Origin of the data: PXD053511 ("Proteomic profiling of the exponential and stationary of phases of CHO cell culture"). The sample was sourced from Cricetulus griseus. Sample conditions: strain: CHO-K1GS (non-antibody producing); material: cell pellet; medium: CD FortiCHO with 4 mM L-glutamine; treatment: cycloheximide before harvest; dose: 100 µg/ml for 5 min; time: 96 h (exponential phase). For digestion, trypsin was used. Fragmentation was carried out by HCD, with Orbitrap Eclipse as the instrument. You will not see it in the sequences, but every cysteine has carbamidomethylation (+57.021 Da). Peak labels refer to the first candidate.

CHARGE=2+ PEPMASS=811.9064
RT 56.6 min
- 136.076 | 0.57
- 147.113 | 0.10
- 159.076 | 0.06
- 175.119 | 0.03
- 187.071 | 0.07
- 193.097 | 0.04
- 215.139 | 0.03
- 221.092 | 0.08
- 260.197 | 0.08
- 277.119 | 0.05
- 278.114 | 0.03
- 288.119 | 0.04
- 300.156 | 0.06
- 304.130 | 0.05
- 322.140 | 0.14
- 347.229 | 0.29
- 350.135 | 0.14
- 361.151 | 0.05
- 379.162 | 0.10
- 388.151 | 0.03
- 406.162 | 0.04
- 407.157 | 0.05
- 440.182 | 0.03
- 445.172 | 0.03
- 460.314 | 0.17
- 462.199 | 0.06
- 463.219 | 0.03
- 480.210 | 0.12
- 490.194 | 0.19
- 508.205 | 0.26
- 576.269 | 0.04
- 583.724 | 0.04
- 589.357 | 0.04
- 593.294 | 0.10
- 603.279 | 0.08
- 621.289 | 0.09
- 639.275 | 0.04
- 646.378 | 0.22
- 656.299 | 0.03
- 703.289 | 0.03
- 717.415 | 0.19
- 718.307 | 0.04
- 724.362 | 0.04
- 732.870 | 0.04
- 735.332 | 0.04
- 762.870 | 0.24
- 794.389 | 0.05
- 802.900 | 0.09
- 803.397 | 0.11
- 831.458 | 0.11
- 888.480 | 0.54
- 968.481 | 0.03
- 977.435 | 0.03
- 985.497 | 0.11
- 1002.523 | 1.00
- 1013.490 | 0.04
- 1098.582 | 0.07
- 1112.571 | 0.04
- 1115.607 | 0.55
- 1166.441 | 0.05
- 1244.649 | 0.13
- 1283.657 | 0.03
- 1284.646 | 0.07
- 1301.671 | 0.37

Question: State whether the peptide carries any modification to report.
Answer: No modifications to list.

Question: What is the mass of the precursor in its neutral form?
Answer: Taking the proton mass 1.00728 off the m/z and then multiplying by 2 gives 1621.798 Da.

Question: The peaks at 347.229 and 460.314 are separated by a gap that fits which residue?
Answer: The gap equals 113.085 and corresponds to leucine or isoleucine (L/I), which has a residue mass of 113.084.

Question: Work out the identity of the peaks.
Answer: y1 147.113, y2 260.197, y3 347.229, y4 460.314, y5 589.357, y6 646.378, y7 717.415, y8 831.458, y9 888.480, y10 1002.523, y11 1115.607, y12 1244.649, y13 1301.671, y14 2+ 732.870, b2 159.076, b3 322.140, b4 379.162, b5 508.205, b6 621.289, b7 735.332, b10 977.435, y10-NH3 985.497, y11-NH3 1098.582, y13-H2O 1283.657, y13-NH3 1284.646, y14-NH3 2+ 724.362, b3-H2O 304.130, b4-H2O 361.151, b5-H2O 490.194, b6-H2O 603.279, b7-NH3 718.307, a5 480.210, a6 593.294, precursor-H2O 2+ 802.900, precursor-NH3 2+ 803.397, internal-GE 187.071, internal-GY-CO 193.097, internal-GY 221.092, internal-GYG 278.114, internal-GEI 300.156, internal-YGE 350.135, internal-GYGE 407.157, internal-YGEI 463.219, imm. Y 136.076

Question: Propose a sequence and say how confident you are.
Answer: TGYGEINGNAGEISLK
Certainty: very high, 99%